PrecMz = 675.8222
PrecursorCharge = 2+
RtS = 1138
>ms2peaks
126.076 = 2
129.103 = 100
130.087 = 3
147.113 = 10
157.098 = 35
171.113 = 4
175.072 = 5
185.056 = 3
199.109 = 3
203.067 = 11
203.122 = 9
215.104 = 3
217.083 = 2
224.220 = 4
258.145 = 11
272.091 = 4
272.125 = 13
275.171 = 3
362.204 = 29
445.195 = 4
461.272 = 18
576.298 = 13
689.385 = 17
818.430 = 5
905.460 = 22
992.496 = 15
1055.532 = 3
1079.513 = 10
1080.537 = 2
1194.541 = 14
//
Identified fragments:
  147.113 y1
  275.171 y2
  362.204 y3
  461.272 y4
  576.298 y5
  689.385 y6
  818.430 y7
  905.460 y8
  992.496 y9
  1079.513 y10
  1194.541 y11
  157.098 b2
  272.125 b3
  130.087 y1-17
  258.145 y2-17
  129.103 a2
  175.072 internal-SS
  185.056 internal-DS-18
  203.067 internal-DS
  215.104 internal-VD
  217.083 internal-SE
  445.195 internal-SELD
Peptide call: GVDSSSELDVSQK
Probability correct: 0.99
PTMs: none
Mass error: -0.9 ppm
Matched intensity: 92%
Protein match: Thiamine phosphate synthase/TenI domain-containing protein (SMACR_02265, A0A8S8ZJF8)
Species: Sordaria macrospora

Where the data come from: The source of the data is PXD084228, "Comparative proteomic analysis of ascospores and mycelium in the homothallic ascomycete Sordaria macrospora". This one is from Sordaria macrospora. Sample conditions: genotype: wild type; medium: SWG medium. Protein digestion was performed with trypsin. Run on Q Exactive HF, fragmented with HCD.